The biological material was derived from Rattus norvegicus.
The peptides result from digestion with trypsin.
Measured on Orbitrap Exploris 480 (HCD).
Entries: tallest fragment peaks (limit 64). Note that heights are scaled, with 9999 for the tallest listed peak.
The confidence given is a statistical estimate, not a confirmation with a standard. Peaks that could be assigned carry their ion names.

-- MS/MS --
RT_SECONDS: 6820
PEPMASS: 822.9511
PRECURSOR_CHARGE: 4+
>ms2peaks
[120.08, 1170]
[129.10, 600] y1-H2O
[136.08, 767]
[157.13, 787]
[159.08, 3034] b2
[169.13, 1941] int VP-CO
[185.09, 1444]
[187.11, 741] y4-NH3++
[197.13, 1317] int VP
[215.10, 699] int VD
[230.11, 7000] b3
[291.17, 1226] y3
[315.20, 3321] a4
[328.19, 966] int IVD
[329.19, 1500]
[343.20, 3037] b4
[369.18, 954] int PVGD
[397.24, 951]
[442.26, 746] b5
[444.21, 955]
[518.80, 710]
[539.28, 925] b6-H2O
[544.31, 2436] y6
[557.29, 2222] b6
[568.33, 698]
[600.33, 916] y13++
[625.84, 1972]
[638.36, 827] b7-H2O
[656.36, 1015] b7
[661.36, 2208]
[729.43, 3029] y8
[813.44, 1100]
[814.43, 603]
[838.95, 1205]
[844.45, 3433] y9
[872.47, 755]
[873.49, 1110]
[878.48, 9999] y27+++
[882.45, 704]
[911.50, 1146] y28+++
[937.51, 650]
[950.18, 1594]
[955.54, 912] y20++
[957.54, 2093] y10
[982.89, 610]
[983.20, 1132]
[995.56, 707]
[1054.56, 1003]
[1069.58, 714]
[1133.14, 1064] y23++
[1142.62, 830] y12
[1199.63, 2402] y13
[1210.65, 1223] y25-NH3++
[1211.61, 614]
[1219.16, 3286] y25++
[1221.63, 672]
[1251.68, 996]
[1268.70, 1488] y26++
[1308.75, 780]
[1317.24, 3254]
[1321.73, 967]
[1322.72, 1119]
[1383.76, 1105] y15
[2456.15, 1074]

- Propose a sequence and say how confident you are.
  1. TGAIVDVPVGDELLGRVVDALGNAIDGKGPVGSK - 99%

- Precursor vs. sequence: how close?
  That is an error of +0.8 ppm, since the calculated m/z is 822.9504.

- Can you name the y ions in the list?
  y3, y6, y8, y9, y10, y12, y13, y15, y20, y23, y25, y26, y27 and y28.

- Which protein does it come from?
  ATP synthase F(1) complex subunit alpha, mitochondrial (Atp5f1a, P15999), residues 134 to 167; the same sequence is also encoded elsewhere (other genes: 1).

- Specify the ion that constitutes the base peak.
  m/z 878.48 corresponds to y27+++, i.e. the last 27 residues (PVGDELLGRVVDALGNAIDGKGPVGSK), charge 3+.